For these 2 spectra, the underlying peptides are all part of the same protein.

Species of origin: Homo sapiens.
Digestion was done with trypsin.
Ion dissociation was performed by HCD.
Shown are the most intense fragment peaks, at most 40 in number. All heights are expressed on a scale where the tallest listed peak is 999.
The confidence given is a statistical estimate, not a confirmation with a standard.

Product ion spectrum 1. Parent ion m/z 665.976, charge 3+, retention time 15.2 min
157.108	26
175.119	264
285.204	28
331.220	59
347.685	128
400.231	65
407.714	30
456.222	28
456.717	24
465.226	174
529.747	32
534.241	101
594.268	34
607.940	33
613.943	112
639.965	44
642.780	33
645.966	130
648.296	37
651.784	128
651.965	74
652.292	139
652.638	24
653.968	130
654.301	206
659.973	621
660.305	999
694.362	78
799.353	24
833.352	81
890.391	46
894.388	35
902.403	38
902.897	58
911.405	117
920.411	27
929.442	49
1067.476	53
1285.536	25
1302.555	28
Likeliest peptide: KRDREEDEEDAYERR 98%
Peak labels:
- 660.305: parent-17^3
- 659.973: parent-18^3
- 175.119: y1
- 465.226: b7^2
- 652.292: b10^2 iso1
- 347.685: y5^2
- 651.784: b10^2
- 911.405: b14^2
- 534.241: y8^2
- 833.352: b13^2
- 694.362: y5
- 400.231: b3
- 331.220: y2
- 902.897: b14-17^2
- 1067.476: y8
- 929.442: b7
- 902.403: b14-18^2
- 594.268: b9^2
- 642.780: b10-18^2
- 529.747: b8^2
- 407.714: b6^2
- 1302.555: b10
- 285.204: b2
- 456.222: b7-18^2
- 157.108: y1-18
- 1285.536: b10-17
- 456.717: b7-17^2

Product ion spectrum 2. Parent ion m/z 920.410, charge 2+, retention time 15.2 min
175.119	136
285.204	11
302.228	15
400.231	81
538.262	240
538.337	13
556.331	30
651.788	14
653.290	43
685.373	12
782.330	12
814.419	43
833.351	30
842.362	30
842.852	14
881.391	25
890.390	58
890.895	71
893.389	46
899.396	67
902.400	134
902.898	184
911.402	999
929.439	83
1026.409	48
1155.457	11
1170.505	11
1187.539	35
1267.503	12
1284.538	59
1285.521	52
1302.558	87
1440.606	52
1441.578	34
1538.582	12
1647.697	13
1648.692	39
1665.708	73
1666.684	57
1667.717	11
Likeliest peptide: KRDREEDEEDAYER 95%
Peak labels:
- 911.402: parent-18^2
- 538.262: y4
- 175.119: y1
- 1302.558: b10
- 929.439: b7
- 400.231: b3
- 1665.708: b13
- 1284.538: b10-18
- 1440.606: y11
- 1285.521: b10-17
- 1026.409: y8
- 814.419: b6
- 653.290: y5
- 1648.692: b13-17
- 1187.539: b9
- 833.351: b13^2
- 556.331: b4
- 651.788: b10^2
- 1647.697: b13-18
- 1538.582: y12-17
- 685.373: b5
- 782.330: y6
- 1170.505: b9-17
- 1155.457: y9
- 285.204: b2

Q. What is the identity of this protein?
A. RNA-binding protein 25 (RBM25, P49756).

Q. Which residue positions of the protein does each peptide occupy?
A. KRDREEDEEDAYER (430-443), KRDREEDEEDAYERR (430-444).

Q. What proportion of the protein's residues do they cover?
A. They cover 2% of the protein, 15 of its 843 residues.